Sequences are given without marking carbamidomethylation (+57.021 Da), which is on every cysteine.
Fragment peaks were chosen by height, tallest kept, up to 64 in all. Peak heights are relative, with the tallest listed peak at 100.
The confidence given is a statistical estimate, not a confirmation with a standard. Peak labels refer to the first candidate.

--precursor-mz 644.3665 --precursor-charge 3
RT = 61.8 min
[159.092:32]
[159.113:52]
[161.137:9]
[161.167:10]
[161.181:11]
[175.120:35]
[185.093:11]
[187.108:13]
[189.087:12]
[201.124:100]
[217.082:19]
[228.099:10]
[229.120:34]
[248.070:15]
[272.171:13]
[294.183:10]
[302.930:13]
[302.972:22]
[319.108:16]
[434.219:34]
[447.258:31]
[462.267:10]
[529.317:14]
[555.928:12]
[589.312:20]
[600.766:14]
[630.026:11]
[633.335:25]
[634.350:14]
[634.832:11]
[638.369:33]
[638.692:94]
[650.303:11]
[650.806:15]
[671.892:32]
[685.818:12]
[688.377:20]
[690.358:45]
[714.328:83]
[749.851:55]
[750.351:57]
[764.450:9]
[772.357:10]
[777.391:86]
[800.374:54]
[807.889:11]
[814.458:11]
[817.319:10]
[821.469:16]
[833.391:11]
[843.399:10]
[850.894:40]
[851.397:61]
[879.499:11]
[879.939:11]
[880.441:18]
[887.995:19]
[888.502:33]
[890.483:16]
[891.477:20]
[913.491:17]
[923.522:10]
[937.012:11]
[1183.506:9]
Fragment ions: 175.12 = y_1, 529.32 = y_5, 671.89 = y_13(2+), 888.00 = y_17(2+), 589.31 = b_5, 688.38 = b_6, 888.50 = b_8, 913.49 = y_9-17, 638.37 = prec-18(3+), 638.69 = prec-17(3+)
Interpretation: RIGFDVVTLSGTRGPLSR (very likely, 90%)
Chemical formula: C84H143N27O25
Precursor mass error: +1.5 ppm
Intensity explained: 20%
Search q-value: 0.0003
Protein's organism: Homo sapiens

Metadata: This sample is of Homo sapiens origin. Affinity purification–mass spectrometry to identify interaction partners of the histone acetyltransferase KAT6A. FLAG-HA-tagged wild-type KAT6A, a winged helix WH1 KQ-AA DNA-binding mutant and a FLAG-HA-GFP control were stably expressed in HEK293 cells and immunoprecipitated, in biological triplicates. Conditions of this sample: strain: HEK293; material: cells; extract: FLAG immunoprecipitation. Digestion enzyme: trypsin. Measured on Q Exactive HF (HCD).